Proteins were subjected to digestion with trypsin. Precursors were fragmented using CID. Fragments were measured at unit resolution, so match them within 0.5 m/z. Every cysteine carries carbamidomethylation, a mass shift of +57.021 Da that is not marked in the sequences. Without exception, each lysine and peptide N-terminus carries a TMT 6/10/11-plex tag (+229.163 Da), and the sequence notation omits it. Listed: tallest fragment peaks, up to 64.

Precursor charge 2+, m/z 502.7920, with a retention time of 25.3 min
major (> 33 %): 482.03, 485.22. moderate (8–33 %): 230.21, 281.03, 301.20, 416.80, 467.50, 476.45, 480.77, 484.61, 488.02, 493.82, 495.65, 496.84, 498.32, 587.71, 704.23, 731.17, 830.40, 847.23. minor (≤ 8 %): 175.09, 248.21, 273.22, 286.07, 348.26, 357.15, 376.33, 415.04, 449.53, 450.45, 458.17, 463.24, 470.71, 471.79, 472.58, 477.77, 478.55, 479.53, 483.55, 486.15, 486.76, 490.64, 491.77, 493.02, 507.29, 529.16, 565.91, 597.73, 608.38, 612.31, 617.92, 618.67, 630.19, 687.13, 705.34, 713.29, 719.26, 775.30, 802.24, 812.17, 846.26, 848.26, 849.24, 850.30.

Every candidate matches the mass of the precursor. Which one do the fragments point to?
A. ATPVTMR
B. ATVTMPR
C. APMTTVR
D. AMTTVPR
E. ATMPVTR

C

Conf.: very likely
Annotation: 175.09 is y1; 273.22 is a1; 301.20 is b1; 357.15 is y3-H2O; 458.17 is y4-H2O; 476.45 is y4; 493.82 is precursor-H2O(2+); 529.16 is b3; 612.31 is b4-H2O; 630.19 is b4; 704.23 is y6; 705.34 is y6 M+1; 713.29 is b5-H2O; 731.17 is b5; 830.40 is b6